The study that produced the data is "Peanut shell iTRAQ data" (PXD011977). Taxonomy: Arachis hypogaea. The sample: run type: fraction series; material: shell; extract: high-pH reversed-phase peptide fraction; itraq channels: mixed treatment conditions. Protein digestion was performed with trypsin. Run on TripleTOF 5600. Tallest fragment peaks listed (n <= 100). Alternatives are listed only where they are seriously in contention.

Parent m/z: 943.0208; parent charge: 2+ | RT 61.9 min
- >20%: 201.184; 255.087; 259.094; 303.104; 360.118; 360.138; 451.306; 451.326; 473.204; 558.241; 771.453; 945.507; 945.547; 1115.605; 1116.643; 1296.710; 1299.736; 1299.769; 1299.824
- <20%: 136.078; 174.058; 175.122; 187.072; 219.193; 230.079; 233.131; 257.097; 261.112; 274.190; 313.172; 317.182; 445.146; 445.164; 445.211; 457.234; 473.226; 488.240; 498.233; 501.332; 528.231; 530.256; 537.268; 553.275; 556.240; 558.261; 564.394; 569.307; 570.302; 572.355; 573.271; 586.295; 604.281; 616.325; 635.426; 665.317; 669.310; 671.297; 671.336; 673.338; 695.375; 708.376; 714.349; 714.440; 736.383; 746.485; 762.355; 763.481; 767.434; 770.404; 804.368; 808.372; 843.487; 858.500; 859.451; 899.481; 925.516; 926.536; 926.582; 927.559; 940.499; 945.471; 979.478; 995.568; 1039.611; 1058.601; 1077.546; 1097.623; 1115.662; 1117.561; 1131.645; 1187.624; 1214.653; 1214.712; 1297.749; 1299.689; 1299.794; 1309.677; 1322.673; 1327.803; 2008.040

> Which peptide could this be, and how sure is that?
(+42.01)-MEGLIPYLYQAIK(+304.21)
Assignment confidence: 0.99

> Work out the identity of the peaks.
immonium Y 136.078, b1 174.058, b2 303.104, b3 360.118, a4 445.211, y1 451.326, b4 473.204, y2 564.394, b5 586.295, y4-NH3 746.485, y10++ 763.481, y5 926.582, y8 1299.769

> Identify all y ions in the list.
y1, y2, y5, y8 and y10.

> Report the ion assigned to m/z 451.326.
m/z 451.326 represents y1, namely the last residue (K), charge 1+.

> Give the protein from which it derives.
GH10 domain-containing protein (Ahy_B09g100017, A0A444XWJ3), residues 1 to 13.

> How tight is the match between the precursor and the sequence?
The error is -5.5 ppm, given a calculated m/z of 943.0260.